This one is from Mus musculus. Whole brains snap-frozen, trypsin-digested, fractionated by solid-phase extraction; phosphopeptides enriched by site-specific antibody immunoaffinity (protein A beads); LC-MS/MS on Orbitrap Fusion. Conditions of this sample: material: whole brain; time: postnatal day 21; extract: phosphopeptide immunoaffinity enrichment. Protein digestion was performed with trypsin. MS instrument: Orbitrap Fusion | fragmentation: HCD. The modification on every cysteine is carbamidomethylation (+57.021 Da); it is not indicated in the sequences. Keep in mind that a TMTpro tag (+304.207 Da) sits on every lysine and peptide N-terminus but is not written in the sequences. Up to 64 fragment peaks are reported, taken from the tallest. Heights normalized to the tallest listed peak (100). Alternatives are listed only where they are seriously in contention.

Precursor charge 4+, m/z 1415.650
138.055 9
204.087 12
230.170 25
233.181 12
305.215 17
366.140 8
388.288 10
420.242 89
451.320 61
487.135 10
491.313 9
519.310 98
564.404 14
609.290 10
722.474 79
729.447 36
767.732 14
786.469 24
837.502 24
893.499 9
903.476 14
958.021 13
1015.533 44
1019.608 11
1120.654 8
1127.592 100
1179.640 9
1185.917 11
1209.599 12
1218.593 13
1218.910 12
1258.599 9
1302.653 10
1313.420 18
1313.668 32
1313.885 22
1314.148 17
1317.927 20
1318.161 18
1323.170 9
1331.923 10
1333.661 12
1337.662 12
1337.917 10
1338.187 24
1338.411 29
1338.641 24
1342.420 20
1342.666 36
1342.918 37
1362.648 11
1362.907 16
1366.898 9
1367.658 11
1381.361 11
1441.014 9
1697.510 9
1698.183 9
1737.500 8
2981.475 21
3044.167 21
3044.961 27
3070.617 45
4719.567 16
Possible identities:
1) DVPLGPEDPKEEDGS(+79.97)FDYS(+79.97)DEDNKPLQGS(+79.97)QTS(+79.97)LDGTIK, 0.40
2) DVPLGPEDPKEEDGS(+79.97)FDY(+79.97)SDEDNKPLQGS(+79.97)QTS(+79.97)LDGTIK, 0.20
3) DVPLGPEDPKEEDGS(+79.97)FDY(+79.97)S(+79.97)DEDNKPLQGSQTS(+79.97)LDGTIK, 0.10
4) DVPLGPEDPKEEDGSFDY(+79.97)S(+79.97)DEDNKPLQGS(+79.97)QTS(+79.97)LDGTIK, 0.05
Positional isomers that this scan does not fully resolve.
Peaks accounted for for the first candidate: 451.32 y1; 564.40 y2; 722.47 y4; 837.50 y5; 420.24 b1; 519.31 b2; 729.45 b4; 786.47 b5; 1127.59 b8; 893.50 b11 2+; 958.02 b12 2+; 1015.53 b13 2+; 1258.60 b17 2+; 1019.61 y7-H3PO4; 1120.65 y8-H3PO4; 1209.60 b17-H3PO4 2+; 491.31 a2; 609.29 internal PLGPED; 903.48 internal PKEED; 305.22 tag ion